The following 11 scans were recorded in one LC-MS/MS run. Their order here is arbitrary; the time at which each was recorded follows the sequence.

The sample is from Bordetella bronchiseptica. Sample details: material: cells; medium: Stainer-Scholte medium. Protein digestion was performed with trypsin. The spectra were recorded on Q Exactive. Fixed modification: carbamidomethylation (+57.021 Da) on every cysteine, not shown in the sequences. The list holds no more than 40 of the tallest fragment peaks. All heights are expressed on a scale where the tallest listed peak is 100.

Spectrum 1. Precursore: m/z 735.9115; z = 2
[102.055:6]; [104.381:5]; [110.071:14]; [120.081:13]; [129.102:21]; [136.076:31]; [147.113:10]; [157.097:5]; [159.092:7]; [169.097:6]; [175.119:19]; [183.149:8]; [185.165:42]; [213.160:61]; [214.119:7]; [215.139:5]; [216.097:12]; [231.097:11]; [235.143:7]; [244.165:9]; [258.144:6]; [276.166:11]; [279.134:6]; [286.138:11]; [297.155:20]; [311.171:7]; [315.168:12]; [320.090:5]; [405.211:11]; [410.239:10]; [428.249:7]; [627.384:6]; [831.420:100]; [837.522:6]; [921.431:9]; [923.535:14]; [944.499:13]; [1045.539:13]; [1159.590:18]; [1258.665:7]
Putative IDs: {"VLVNTLPLTDETR": 0.99}
Explained peaks:
m/z 102.055: E immonium
m/z 175.119: y1
m/z 185.165: a2
m/z 213.160: b2
m/z 214.119: int(VN)
m/z 215.139: int(TL)
m/z 216.097: int(NT)
m/z 231.097: int(ET)
m/z 276.166: y2
m/z 297.155: int(VNT-H2O)
m/z 315.168: int(VNT)
m/z 405.211: y3
m/z 428.249: int(LVNT)
m/z 831.420: y7
m/z 944.499: y8
m/z 1045.539: y9
m/z 1159.590: y10
m/z 1258.665: y11
Eluted at 162.0 min

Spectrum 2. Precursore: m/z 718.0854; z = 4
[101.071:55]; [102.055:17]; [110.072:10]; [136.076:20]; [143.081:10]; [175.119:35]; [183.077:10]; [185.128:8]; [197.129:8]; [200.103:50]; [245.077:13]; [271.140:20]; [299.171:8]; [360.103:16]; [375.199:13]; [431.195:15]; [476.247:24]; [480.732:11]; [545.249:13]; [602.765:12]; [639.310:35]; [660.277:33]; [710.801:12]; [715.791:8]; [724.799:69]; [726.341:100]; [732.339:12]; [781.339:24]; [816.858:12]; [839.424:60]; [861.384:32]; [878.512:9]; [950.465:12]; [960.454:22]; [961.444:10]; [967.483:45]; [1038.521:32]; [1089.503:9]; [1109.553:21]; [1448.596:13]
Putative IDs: {"AGHDHTLEVEDDELAQAAQLSYTAER": 0.99}
Explained peaks:
m/z 101.071: a2
m/z 102.055: E immonium
m/z 110.072: H immonium
m/z 136.076: Y immonium
m/z 143.081: int(AA)
m/z 175.119: y1
m/z 185.128: int(LA)
m/z 200.103: int(AQ)
m/z 245.077: int(ED)
m/z 271.140: int(AQA)
m/z 360.103: int(EDD)
m/z 375.199: y3
m/z 431.195: b8 2+
m/z 476.247: y4
m/z 480.732: b9 2+
m/z 545.249: b10 2+
m/z 602.765: b11 2+
m/z 639.310: y5
m/z 660.277: b12 2+
m/z 715.791: b13-H2O 2+
m/z 724.799: b13 2+
m/z 726.341: y6
m/z 732.339: b7
m/z 781.339: b14 2+
m/z 816.858: b15 2+
m/z 839.424: y7
m/z 861.384: b8
m/z 950.465: y8-NH3
m/z 960.454: b9
m/z 967.483: y8
m/z 1038.521: y9
m/z 1089.503: b10
m/z 1109.553: y10
m/z 1448.596: b13
Eluted at 170.2 min

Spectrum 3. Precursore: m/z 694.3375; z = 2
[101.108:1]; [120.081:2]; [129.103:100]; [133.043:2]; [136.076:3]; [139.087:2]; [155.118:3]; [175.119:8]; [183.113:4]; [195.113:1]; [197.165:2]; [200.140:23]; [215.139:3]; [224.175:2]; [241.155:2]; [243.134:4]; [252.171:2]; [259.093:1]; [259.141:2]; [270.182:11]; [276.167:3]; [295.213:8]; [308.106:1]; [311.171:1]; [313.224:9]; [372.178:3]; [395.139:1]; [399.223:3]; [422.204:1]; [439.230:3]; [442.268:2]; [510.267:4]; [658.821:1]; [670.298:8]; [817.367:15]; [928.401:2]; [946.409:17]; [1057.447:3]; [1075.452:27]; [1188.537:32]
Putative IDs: {"AKLEEFCAYTR": 0.99}
Explained peaks:
m/z 101.108: K immonium
m/z 120.081: F immonium
m/z 133.043: C(cam) immonium
m/z 136.076: Y immonium
m/z 175.119: y1
m/z 183.113: b2-NH3
m/z 200.140: b2
m/z 215.139: int(LE-CO)
m/z 243.134: int(LE)
m/z 259.093: int(EE)
m/z 259.141: y2-NH3
m/z 276.167: y2
m/z 295.213: b3-H2O
m/z 308.106: int(FC)
m/z 313.224: b3
m/z 372.178: int(LEE)
m/z 395.139: int(CAY)
m/z 422.204: y3-NH3
m/z 439.230: y3
m/z 442.268: b4
m/z 510.267: y4
m/z 658.821: y10 2+
m/z 670.298: y5
m/z 817.367: y6
m/z 928.401: y7-H2O
m/z 946.409: y7
m/z 1057.447: y8-H2O
m/z 1075.452: y8
m/z 1188.537: y9
Eluted at 95.3 min

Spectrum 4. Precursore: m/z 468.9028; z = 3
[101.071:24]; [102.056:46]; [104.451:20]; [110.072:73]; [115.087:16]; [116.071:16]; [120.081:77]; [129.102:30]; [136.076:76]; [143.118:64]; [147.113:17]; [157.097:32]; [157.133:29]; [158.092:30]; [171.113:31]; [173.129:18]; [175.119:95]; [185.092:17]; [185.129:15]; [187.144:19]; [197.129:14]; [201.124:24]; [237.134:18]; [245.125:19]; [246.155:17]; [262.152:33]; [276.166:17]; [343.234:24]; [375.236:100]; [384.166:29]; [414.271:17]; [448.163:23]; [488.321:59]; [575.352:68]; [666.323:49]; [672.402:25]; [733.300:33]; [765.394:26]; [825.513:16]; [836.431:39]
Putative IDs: {"M(+15.99)YHVGEPSILSR": 0.99}
Explained peaks:
m/z 102.056: E immonium
m/z 110.072: H immonium
m/z 129.102: int(VG-CO)
m/z 136.076: Y immonium
m/z 157.097: int(VG)
m/z 158.092: y1-NH3
m/z 173.129: int(SI-CO)
m/z 175.119: y1
m/z 185.092: int(PS)
m/z 201.124: int(SI)
m/z 237.134: int(HV)
m/z 245.125: y2-NH3
m/z 262.152: y2
m/z 375.236: y3
m/z 384.166: b3-CH4SO
m/z 448.163: b3
m/z 488.321: y4
m/z 575.352: y5
m/z 672.402: y6
m/z 733.300: b6
Eluted at 105.3 min

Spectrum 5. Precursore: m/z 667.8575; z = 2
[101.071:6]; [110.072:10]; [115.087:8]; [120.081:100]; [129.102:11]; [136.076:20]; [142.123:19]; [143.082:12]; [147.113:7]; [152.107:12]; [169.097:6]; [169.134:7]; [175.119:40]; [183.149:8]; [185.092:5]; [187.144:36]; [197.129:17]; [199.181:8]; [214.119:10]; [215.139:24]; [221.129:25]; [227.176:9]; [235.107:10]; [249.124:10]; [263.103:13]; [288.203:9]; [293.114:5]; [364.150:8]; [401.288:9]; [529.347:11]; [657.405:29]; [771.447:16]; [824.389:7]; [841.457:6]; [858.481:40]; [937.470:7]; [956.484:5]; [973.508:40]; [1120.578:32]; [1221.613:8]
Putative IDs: {"LTFDSNGAQLIR": 0.99}
Explained peaks:
m/z 101.071: Q immonium
m/z 120.081: F immonium
m/z 175.119: y1
m/z 187.144: a2
m/z 197.129: b2-H2O
m/z 199.181: int(LI-CO)
m/z 215.139: b2
m/z 221.129: int(TF-CO)
m/z 227.176: int(LI)
m/z 235.107: int(FD-CO)
m/z 249.124: int(TF)
m/z 263.103: int(FD)
m/z 288.203: y2
m/z 364.150: int(TFD)
m/z 401.288: y3
m/z 529.347: y4
m/z 657.405: y6
m/z 771.447: y7
m/z 841.457: y8-NH3
m/z 858.481: y8
m/z 956.484: y9-NH3
m/z 973.508: y9
m/z 1120.578: y10
Eluted at 151.1 min

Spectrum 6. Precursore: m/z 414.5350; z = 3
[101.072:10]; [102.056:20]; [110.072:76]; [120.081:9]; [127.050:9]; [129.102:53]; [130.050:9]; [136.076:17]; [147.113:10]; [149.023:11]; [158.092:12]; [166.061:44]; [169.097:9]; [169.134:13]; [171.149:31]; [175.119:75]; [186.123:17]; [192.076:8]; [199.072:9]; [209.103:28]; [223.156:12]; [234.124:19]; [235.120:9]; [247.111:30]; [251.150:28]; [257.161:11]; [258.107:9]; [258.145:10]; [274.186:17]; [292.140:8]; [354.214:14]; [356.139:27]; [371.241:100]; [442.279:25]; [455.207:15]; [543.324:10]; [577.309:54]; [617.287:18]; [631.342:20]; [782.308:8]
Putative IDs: {"AHM(+15.99)VEDTAPVR": 0.99}
Explained peaks:
m/z 102.056: E immonium
m/z 110.072: H immonium
m/z 158.092: y1-NH3
m/z 169.097: int(AP)
m/z 175.119: y1
m/z 186.123: y3 2+
m/z 209.103: b2
m/z 247.111: int(M(+15.99)V)
m/z 257.161: y2-NH3
m/z 274.186: y2
m/z 292.140: b3-CH4SO
m/z 354.214: y3-NH3
m/z 356.139: b3
m/z 371.241: y3
m/z 442.279: y4
m/z 455.207: b4
m/z 543.324: y5
m/z 782.308: b7-H2O
Eluted at 37.4 min

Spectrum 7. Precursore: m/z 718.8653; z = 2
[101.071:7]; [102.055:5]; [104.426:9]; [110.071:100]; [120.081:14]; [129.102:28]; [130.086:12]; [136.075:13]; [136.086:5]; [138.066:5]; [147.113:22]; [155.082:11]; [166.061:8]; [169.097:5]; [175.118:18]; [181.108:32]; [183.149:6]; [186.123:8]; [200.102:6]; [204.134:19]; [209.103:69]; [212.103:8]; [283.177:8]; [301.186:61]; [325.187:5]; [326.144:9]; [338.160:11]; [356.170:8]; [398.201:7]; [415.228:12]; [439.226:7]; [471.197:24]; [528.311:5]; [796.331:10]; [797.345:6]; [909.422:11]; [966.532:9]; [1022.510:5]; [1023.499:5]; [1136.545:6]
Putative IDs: {"HAFDPNNILNPGK": 0.99}
Explained peaks:
m/z 110.071: H immonium
m/z 120.081: F immonium
m/z 129.102: y1-H2O
m/z 130.086: y1-NH3
m/z 147.113: y1
m/z 155.082: int(PG)
m/z 181.108: a2
m/z 186.123: y2-H2O
m/z 204.134: y2
m/z 209.103: b2
m/z 212.103: int(PN)
m/z 283.177: y3-H2O
m/z 301.186: y3
m/z 325.187: int(LNP)
m/z 326.144: int(PNN)
m/z 338.160: b3-H2O
m/z 356.170: b3
m/z 398.201: y4-NH3
m/z 415.228: y4
m/z 439.226: int(PNNI)
m/z 471.197: b4
m/z 528.311: y5
m/z 796.331: b7
m/z 909.422: b8
m/z 966.532: y9
m/z 1022.510: b9
m/z 1136.545: b10
Eluted at 129.2 min

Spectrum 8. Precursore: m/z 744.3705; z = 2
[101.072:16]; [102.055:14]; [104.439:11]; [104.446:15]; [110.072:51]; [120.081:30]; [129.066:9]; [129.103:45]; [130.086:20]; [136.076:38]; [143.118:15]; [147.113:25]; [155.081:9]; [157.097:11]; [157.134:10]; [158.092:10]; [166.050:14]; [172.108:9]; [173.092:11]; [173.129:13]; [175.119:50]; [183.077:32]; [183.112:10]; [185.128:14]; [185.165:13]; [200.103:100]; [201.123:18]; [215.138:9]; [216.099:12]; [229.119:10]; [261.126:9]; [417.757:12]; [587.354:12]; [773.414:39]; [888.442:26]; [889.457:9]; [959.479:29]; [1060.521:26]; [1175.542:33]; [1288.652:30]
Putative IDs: {"AQLDTADGEIAVER": 0.99}
Explained peaks:
m/z 101.072: Q immonium
m/z 102.055: E immonium
m/z 155.081: int(TA-H2O)
m/z 157.134: int(IA-CO)
m/z 158.092: y1-NH3
m/z 172.108: a2
m/z 173.092: int(TA)
m/z 175.119: y1
m/z 183.077: b2-NH3
m/z 185.128: int(IA)
m/z 200.103: b2
m/z 201.123: int(LD-CO)
m/z 229.119: int(LD)
m/z 587.354: y5
m/z 773.414: y7
m/z 888.442: y8
m/z 959.479: y9
m/z 1060.521: y10
m/z 1175.542: y11
m/z 1288.652: y12
Eluted at 116.3 min

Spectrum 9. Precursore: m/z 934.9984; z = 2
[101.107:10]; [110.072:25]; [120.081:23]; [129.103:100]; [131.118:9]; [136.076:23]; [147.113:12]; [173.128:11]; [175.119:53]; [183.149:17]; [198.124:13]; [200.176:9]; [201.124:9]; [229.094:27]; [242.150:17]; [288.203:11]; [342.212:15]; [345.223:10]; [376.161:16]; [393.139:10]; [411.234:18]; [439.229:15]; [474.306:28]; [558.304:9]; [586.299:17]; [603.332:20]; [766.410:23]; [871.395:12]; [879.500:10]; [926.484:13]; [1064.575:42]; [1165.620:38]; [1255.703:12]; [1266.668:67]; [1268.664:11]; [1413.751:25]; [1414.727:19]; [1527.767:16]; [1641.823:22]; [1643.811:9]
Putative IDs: {"KVNNFTTGQIYESVLR": 0.99}
Explained peaks:
m/z 101.107: a1
m/z 120.081: F immonium
m/z 136.076: Y immonium
m/z 175.119: y1
m/z 200.176: a2
m/z 229.094: int(NN)
m/z 242.150: int(QI)
m/z 288.203: y2
m/z 342.212: b3
m/z 376.161: int(NNF)
m/z 439.229: b4-NH3
m/z 474.306: y4
m/z 586.299: b5-NH3
m/z 603.332: b5
m/z 766.410: y6
m/z 879.500: y7
m/z 926.484: precursor-NH3 2+
m/z 1064.575: y9
m/z 1165.620: y10
m/z 1266.668: b11
m/z 1413.751: y12
m/z 1527.767: y13
m/z 1641.823: y14
Eluted at 149.9 min

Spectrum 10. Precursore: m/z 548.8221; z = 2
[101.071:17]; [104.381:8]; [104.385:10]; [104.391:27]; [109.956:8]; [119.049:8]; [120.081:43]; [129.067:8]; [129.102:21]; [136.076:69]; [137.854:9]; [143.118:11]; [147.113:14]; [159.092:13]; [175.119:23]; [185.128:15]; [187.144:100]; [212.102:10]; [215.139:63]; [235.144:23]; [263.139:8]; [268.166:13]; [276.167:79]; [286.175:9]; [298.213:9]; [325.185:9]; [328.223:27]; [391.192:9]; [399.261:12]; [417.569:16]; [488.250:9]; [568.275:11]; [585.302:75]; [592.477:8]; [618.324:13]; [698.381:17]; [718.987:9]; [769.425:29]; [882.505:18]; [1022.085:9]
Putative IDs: {"TLLALPPDTR": 0.99}
Explained peaks:
m/z 175.119: y1
m/z 185.128: int(LA)
m/z 187.144: a2
m/z 215.139: b2
m/z 276.167: y2
m/z 298.213: int(LLA)
m/z 328.223: b3
m/z 391.192: y3
m/z 399.261: b4
m/z 488.250: y4
m/z 568.275: y5-NH3
m/z 585.302: y5
m/z 698.381: y6
m/z 769.425: y7
m/z 882.505: y8
Eluted at 146.9 min

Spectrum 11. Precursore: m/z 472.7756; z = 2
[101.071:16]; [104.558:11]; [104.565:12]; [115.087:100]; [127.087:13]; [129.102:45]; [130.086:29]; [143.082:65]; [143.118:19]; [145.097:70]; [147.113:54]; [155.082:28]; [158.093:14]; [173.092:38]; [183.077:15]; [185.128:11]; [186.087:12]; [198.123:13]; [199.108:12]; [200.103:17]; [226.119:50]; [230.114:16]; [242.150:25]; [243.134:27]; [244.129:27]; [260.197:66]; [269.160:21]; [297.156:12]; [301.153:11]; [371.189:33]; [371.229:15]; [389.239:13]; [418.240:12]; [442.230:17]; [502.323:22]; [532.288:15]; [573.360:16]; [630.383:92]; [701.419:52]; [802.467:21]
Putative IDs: {"AATAGALEIK": 0.99}
Explained peaks:
m/z 115.087: a2
m/z 129.102: y1-H2O
m/z 130.086: y1-NH3
m/z 143.082: b2
m/z 145.097: int(AT-CO)
m/z 147.113: y1
m/z 155.082: int(AT-H2O)
m/z 173.092: int(AT)
m/z 185.128: int(AL)
m/z 200.103: int(AGA)
m/z 226.119: b3-H2O
m/z 230.114: int(TAG)
m/z 242.150: int(GAL)
m/z 243.134: int(LE)
m/z 244.129: b3
m/z 260.197: y2
m/z 297.156: b4-H2O
m/z 301.153: int(ATAG)
m/z 371.229: y3-H2O
m/z 389.239: y3
m/z 502.323: y4
m/z 573.360: y5
m/z 630.383: y6
m/z 701.419: y7
m/z 802.467: y8
Eluted at 77.2 min